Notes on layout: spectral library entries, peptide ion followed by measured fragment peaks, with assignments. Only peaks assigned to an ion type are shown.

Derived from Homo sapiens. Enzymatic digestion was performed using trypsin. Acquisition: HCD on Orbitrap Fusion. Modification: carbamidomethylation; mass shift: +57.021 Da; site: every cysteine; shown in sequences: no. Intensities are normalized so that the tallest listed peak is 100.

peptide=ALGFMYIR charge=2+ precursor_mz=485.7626
120.081 6 imm(F)
157.133 40 a(2)
175.119 8 y(1)
185.129 9 b(2)
242.150 4 b(3)
249.161 1 int. YI-CO
267.115 1 int. MY-CO
271.177 3 y(2)-NH3
277.154 1 int. YI
288.203 2 y(2)
295.111 1 int. MY
336.137 5 int. GFM
434.241 3 y(3)-NH3
451.267 11 y(3)
499.201 3 int. GFMY
565.282 2 y(4)-NH3
582.308 24 y(4)
729.374 12 y(5)
769.374 2 y(6)-NH3
786.396 100 y(6)
899.476 3 y(7)
Confidence: confident